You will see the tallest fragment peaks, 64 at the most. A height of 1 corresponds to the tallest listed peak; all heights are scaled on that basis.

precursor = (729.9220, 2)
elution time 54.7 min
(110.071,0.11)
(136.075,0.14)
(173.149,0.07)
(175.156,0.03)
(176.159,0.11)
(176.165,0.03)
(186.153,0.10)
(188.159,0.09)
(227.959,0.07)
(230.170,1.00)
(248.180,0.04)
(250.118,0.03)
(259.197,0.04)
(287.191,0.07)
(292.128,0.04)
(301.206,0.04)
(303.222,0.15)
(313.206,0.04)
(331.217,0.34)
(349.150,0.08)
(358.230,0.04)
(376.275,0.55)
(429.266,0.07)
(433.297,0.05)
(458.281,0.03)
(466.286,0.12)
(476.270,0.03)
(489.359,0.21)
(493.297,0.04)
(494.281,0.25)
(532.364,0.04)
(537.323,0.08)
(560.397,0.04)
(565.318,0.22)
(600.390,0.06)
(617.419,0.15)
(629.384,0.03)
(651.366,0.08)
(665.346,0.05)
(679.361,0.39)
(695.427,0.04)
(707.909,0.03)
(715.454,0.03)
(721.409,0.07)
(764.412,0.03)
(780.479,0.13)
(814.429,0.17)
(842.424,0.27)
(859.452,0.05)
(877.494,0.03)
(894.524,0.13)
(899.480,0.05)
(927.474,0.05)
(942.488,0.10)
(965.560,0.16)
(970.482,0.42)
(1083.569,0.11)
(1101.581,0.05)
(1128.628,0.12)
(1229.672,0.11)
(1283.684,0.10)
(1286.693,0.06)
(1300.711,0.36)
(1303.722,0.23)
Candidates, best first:
1. (tmt)-TYANYQIK(tmt) 99%
Elemental formula: C62[13C]8H109N13[15N]2O18; Precursor error: +0.7 ppm; Share of listed intensity explained: 69%; Cleavages seen: 7 of 7; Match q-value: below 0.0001; Protein: Trehalose 6-phosphate phosphatase (Tppl, Q9VM18); Location: 247-254; Organism: Drosophila melanogaster; Neutral mass: 1457.829 Da
Fragment ions:
376.275 y1 +K(tmt)
489.359 y2 +I
617.419 y3 +Q
780.479 y4 +Y
894.524 y5 +N
965.560 y6 +A
1128.628 y7 +Y
331.217 b1 +(tmt)-T
494.281 b2 +Y
565.318 b3 +A
679.361 b4 +N
842.424 b5 +Y
970.482 b6 +Q
1083.569 b7 +I
600.390 y3-NH3
877.494 y5-NH3
476.270 b2-H2O
303.222 a1
466.286 a2
537.323 a3
651.366 a4
814.429 a5
942.488 a6
721.409 precursor-NH3++
292.128 int. YQ
349.150 int. YAN
136.075 immonium Y
230.170 cleaved tag

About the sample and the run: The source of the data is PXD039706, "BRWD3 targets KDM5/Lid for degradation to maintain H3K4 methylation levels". The sample derives from Drosophila melanogaster. Sample details: material: embryos; time: 18-24 h after egg laying; extract: anti-HA immunoprecipitation; mixed conditions: BRWD3-HA IP and Oregon-R control IP, 3 replicates each. Enzyme: trypsin. How were the spectra acquired? On Orbitrap Fusion, using HCD.